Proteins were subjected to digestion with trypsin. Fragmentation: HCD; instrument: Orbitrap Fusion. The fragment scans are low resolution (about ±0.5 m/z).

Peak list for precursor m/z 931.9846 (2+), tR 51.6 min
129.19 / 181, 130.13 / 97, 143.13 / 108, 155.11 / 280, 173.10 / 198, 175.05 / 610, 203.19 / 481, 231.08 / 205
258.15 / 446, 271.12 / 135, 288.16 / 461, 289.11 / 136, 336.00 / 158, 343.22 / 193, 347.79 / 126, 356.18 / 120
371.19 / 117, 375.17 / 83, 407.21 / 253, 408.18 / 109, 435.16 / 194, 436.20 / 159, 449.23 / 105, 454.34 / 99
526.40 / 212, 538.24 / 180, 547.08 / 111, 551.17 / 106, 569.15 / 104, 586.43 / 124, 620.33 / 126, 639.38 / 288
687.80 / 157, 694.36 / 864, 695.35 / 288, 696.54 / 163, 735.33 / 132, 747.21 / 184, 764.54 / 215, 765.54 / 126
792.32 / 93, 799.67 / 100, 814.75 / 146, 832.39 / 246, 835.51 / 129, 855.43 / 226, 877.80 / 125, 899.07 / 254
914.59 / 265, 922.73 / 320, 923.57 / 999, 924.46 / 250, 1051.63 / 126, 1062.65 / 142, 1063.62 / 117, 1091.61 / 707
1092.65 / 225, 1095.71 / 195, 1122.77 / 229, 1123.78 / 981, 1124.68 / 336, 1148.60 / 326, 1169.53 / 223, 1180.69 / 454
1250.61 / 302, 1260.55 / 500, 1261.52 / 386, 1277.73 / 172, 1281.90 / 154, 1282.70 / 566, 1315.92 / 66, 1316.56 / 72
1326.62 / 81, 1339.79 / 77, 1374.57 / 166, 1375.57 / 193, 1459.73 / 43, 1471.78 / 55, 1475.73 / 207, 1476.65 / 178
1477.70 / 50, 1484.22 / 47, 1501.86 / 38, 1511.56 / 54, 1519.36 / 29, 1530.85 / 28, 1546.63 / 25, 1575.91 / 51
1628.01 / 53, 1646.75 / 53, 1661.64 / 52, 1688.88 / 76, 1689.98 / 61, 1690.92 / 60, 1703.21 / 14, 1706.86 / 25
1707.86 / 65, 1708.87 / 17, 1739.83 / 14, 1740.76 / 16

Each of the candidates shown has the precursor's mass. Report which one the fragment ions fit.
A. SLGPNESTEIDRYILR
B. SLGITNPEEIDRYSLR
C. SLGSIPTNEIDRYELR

Choice B, SLGITNPEEIDRYSLR.

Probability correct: 99%
Peak identities:
175.05	y1
288.16	y2
375.17	y3
538.24	y4
694.36	y5
1051.63	y8
526.40	y8++
1180.69	y9
1277.73	y10
639.38	y10++
832.39	y14++
258.15	b3
371.19	b4
586.43	b6
1169.53	b11
1575.91	b14
1688.88	b15
271.12	y2-NH3
792.32	y6-NH3
1475.73	y12-NH3
454.34	b5-H2O
1471.78	b13-NH3
173.10	a2
343.22	a4
922.73	precursor-H2O++
695.35	y5 isotope
1476.65	y12-NH3 isotope
1689.98	b15 isotope